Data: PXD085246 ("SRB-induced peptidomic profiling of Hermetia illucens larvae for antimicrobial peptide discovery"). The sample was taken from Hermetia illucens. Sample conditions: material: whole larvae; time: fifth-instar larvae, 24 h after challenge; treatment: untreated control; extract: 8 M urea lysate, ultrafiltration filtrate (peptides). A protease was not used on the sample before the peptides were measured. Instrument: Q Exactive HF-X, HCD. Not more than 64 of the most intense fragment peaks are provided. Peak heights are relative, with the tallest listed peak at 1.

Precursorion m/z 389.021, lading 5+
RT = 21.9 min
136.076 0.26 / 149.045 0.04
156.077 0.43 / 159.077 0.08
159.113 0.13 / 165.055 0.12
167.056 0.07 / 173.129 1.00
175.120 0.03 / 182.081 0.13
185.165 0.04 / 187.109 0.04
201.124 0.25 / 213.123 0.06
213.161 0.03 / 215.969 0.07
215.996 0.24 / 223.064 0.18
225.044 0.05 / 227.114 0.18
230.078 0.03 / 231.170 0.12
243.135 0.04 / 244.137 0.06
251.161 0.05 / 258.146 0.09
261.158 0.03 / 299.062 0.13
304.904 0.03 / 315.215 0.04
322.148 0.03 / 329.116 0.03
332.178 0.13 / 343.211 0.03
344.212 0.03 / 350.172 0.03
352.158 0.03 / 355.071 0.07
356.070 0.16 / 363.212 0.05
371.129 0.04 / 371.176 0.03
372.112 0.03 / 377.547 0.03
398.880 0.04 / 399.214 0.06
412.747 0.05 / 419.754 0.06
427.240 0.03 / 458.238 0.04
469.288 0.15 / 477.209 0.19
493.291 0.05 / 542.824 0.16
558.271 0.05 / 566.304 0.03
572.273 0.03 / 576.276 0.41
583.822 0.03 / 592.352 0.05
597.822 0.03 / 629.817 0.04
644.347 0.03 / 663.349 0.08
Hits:
#1 SVRSVDNVFLHREKRV | 0.90
Chemical formula: C84H141N29O24
Monoisotopic mass: 1940.0704 Da
Explained intensity: 11%
Backbone bonds with an ion: 8 of 15
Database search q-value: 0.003
Organism: Hermetia illucens
Observed mass: 1940.069 Da
Order not shown by the fragments: S1-V2, S4-D6, R12-V16
Fragment matches: 159.113 is a2, 187.109 is b2, 315.215 is a3, 343.211 is b3, 344.212 is y5++, 371.176 is b7-NH3++, 412.747 is y6++, 469.288 is y7++, 542.824 is y8++, 592.352 is y9++, 644.347 is b6